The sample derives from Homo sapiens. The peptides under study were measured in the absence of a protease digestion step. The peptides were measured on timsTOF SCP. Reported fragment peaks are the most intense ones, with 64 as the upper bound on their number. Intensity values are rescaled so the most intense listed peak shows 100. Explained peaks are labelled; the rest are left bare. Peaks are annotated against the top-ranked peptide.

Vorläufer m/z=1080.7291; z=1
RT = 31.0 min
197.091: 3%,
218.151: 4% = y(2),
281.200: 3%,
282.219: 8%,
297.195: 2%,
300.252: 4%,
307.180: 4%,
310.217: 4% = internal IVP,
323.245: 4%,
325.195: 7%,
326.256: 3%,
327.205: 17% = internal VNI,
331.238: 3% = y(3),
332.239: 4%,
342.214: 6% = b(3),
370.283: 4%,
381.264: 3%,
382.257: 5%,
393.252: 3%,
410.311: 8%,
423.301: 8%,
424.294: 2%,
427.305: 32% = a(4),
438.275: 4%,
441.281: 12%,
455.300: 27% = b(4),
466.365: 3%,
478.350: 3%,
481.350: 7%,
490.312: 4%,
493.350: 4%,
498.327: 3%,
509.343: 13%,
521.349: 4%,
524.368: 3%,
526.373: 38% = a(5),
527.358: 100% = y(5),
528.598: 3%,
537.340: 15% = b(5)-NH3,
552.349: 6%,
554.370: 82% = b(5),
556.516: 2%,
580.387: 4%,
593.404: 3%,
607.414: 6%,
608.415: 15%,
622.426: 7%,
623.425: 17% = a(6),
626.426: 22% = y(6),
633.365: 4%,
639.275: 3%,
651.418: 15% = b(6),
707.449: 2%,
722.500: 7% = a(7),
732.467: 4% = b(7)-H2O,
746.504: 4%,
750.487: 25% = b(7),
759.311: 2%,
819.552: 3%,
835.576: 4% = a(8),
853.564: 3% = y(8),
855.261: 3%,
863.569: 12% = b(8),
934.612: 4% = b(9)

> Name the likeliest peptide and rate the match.
1) KVNIVPVIAK [0.99]

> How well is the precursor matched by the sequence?
By calculation the m/z is 1080.7139, which means an error of +14.0 ppm.

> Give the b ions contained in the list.
b3, b4, b5, b6, b7, b8 and b9.

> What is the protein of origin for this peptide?
Septin-2 (SEPTIN2, Q15019), residues 174 to 183.

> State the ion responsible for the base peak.
m/z 527.358 corresponds to y(5), i.e. the last 5 residues (PVIAK), charge 1+.